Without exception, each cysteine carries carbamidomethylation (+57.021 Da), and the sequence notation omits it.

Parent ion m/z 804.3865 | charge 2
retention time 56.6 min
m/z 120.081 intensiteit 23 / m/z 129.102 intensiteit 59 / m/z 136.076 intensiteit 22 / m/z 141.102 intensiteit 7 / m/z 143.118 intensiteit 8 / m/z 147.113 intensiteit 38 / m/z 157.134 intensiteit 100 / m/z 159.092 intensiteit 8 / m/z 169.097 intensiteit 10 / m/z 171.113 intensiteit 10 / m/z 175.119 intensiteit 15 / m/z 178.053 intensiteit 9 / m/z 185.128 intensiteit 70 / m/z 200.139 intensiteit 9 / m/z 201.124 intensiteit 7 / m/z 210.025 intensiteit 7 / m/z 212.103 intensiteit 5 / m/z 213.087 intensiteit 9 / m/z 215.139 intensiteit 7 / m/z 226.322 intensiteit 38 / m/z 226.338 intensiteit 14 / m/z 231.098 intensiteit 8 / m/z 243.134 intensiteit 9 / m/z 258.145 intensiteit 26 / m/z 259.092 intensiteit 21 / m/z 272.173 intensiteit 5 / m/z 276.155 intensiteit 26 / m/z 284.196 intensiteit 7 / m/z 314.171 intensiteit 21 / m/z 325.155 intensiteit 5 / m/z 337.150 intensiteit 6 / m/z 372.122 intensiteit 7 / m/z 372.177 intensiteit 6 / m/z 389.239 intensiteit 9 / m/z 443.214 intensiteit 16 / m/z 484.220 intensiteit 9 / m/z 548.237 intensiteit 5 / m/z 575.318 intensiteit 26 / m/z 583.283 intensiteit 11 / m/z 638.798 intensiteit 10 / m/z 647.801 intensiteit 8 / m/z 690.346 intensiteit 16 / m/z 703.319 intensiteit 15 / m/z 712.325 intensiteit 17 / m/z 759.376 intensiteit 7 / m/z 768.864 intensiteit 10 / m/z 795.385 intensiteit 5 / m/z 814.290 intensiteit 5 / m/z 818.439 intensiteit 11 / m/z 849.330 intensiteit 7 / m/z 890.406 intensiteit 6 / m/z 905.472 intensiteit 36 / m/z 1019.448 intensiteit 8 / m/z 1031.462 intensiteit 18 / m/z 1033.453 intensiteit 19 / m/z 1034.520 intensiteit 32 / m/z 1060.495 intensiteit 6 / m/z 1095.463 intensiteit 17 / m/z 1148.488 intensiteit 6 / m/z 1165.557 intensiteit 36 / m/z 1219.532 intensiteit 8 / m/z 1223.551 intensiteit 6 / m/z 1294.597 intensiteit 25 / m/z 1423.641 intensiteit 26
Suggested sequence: ALEEMESKDWLEK
How sure: secure, 99%
Also possible: none close
Modifications: none
Molecular formula: C70H110N16O25S
Theoretical neutral mass: 1606.7549 Da
Precursor neutral mass: 1606.758 Da
Residues whose order the peaks leave open: none
Peaks accounted for: 147.113 (y1); 276.155 (y2); 389.239 (y3); 575.318 (y4); 690.346 (y5); 818.439 (y6); 905.472 (y7); 1034.520 (y8); 1165.557 (y9); 583.283 (y9++); 1294.597 (y10); 647.801 (y10++); 1423.641 (y11); 712.325 (y11++); 768.864 (y12++); 185.128 (b2); 314.171 (b3); 443.214 (b4); 1033.453 (b9); 1219.532 (b10); 129.102 (y1-H2O); 258.145 (y2-H2O); 638.798 (y10-H2O++); 703.319 (y11-H2O++); 157.134 (a2); 795.385 (precursor-H2O++); 215.139 (LE-CO internal); 231.098 (EE-CO internal); 243.134 (LE internal); 259.092 (EE internal); 372.177 (LEE internal); 159.092 (imm(W))

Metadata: Biological source: Rattus norvegicus. Sample conditions: strain: Brown Norway; material: visual cortex. The protease here was trypsin. Acquisition was done on Orbitrap Exploris 480.